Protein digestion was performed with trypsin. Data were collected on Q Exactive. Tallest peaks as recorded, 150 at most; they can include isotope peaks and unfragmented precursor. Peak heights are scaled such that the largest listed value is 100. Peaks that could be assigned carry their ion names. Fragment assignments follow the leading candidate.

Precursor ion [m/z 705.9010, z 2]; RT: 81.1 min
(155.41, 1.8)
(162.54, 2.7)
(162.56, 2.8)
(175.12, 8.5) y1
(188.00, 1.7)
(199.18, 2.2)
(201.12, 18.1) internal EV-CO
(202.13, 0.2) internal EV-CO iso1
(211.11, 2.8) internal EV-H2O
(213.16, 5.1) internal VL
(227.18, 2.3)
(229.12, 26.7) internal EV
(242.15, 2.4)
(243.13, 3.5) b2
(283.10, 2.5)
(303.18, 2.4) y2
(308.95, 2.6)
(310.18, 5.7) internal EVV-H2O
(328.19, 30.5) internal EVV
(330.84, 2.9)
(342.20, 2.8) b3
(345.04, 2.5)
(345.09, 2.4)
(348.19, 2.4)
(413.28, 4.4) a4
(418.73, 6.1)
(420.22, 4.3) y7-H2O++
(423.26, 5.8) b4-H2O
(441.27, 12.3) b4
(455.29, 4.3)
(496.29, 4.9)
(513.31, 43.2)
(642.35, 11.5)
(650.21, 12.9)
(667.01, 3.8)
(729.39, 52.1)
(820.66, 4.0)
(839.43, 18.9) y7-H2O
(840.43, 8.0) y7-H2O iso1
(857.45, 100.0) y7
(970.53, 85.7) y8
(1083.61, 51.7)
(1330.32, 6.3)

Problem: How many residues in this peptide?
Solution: It has 12 residues.

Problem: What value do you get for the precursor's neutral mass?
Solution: 1409.787 Da, i.e. (m/z − 1.00728) × 2.

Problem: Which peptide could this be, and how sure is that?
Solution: LEVVLNEPITQR [0.99]

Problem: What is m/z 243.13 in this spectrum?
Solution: m/z 243.13: b2, the first 2 residues (LE), charge 1+.

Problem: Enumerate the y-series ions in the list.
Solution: y1, y2, y7 and y8.

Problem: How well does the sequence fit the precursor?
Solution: The error is -0.3 ppm relative to the theoretical m/z of 705.9012.

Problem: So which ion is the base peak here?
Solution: The signal at m/z 857.45 is annotated y7: the last 7 residues (NEPITQR), charge 1+.